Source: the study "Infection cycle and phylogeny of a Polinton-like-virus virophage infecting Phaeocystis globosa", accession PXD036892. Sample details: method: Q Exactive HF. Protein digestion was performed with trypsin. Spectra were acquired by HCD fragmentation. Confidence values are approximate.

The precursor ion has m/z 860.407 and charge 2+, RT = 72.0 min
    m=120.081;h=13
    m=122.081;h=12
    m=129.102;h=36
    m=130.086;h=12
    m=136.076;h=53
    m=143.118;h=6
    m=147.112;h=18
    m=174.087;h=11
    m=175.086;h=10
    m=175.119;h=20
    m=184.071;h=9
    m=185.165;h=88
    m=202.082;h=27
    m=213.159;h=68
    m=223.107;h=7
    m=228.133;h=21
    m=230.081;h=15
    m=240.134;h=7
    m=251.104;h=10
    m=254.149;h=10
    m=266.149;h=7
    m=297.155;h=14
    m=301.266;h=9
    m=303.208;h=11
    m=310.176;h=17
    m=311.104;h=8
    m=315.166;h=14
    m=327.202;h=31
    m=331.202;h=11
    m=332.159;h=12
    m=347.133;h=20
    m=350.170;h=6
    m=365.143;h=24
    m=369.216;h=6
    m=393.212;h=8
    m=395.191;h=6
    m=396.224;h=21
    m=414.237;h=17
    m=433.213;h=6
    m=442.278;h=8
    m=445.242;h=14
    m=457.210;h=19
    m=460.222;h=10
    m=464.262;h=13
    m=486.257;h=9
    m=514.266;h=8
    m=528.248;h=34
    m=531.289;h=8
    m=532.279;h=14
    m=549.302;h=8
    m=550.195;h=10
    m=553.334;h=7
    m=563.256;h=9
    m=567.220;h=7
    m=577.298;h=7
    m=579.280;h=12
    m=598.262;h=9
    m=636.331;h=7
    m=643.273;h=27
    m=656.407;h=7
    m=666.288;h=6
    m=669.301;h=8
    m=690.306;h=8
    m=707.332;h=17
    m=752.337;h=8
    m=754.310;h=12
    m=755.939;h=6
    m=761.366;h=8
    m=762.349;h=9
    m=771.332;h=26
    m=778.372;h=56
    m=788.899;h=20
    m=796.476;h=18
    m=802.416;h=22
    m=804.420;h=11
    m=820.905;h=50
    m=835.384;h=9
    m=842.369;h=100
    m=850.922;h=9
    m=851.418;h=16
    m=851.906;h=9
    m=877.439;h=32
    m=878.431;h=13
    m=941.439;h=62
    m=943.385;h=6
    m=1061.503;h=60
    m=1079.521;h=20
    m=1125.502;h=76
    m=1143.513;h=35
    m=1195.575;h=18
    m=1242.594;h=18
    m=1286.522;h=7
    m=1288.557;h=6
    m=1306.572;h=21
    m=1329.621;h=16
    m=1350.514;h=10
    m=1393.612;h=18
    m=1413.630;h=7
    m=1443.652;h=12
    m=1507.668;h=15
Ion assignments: 147.112 = y1 | 310.176 = y2 | 457.210 = y3 | 528.248 = y4 | 643.273 = y5 | 771.332 = y6 | 842.369 = y7 | 941.439 = y8 | 1143.513 = y9 | 1306.572 = y10 | 1393.612 = y11 | 213.159 = b2 | 327.202 = b3 | 414.237 = b4 | 577.298 = b5 | 878.431 = b7 | 129.102 = y1-18 | 130.086 = y1-17 | 393.212 = y3-64 | 579.280 = y5-64 | 707.332 = y6-64 | 754.310 = y6-17 | 778.372 = y7-64 | 877.439 = y8-64 | 1079.521 = y9-64 | 1125.502 = y9-18 | 563.256 = y9-18^2+ | 1288.557 = y10-18 | 1443.652 = y12-64 | 396.224 = b4-18 | 761.366 = b6-18 | 762.349 = b6-17 | 185.165 = a2 | 549.302 = a5 | 174.087 = internal NS-28 | 184.071 = internal NS-18 | 202.082 = internal NS | 223.107 = internal SY-28 | 228.133 = internal LN | 251.104 = internal SY | 297.155 = internal LNS-18 | 311.104 = internal M[Oxidation]Y | 315.166 = internal LNS | 347.133 = internal NSY-18 | 365.143 = internal NSY | 567.220 = internal NSYW[Oxidation] | 136.076 = imm Y
First choice: VLNSYW[Oxidation]VAQDAM[Oxidation]YK, good
Modified residues: oxidation on W6 and oxidation on M12
Intensity explained: 64%
Bond coverage: 12 of 13
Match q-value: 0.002
Precursor neutral mass: 1718.799 Da